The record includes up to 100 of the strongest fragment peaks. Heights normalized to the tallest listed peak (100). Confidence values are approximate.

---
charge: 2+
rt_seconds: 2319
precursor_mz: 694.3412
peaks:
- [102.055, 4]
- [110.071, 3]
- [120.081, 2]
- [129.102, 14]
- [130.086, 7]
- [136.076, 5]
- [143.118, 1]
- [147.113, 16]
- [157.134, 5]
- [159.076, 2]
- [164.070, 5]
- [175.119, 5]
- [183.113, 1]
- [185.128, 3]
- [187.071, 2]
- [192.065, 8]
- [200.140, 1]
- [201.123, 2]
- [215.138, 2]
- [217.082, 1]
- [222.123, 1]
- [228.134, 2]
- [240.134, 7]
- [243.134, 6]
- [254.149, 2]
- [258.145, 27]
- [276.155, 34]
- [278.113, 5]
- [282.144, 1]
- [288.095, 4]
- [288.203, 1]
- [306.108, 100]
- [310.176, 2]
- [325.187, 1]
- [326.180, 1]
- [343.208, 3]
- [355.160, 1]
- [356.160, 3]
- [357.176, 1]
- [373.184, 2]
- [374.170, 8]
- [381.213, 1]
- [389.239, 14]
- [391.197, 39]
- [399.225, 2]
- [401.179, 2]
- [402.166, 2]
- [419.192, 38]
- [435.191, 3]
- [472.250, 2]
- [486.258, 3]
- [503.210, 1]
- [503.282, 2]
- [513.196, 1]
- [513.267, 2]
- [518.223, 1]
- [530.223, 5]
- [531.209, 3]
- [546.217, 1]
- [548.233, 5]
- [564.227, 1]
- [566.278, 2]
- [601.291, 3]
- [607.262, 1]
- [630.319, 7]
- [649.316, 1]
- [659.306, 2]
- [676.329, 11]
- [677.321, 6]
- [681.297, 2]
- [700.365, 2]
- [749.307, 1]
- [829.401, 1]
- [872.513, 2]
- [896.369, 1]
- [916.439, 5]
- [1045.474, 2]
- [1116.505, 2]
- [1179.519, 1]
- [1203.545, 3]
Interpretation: ALSAESEVEEPAR
Conf.: 90%
Also possible: n/a
PTMs: none; Chemical formula: C57H94N16O24; Calculated monoisotopic mass: 1386.6627 Da; Matched intensity: 9%; Observed mass: 1386.668 Da; Stretches of unproven order: A1-L2, A4-S6, P11-A12
Ions assigned: y1 at 175.119, y3 at 343.208, y4 at 472.250, y5 at 601.291, y6 at 700.365, y7 at 829.401, y10 at 1116.505, y11 at 1203.545, b2 at 185.128, b9 at 916.439, b10 at 1045.474, y3-17 at 326.180, b3-18 at 254.149, b4-18 at 325.187, a2 at 157.134, immonium E at 102.055

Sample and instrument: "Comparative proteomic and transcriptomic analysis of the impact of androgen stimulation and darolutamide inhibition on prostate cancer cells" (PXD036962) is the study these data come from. The biological source of the sample is Homo sapiens. Experimental condition: strain: VCaP; material: prostate cancer cell line. Enzyme used for proteolysis: trypsin. Measured on Q Exactive Plus (HCD).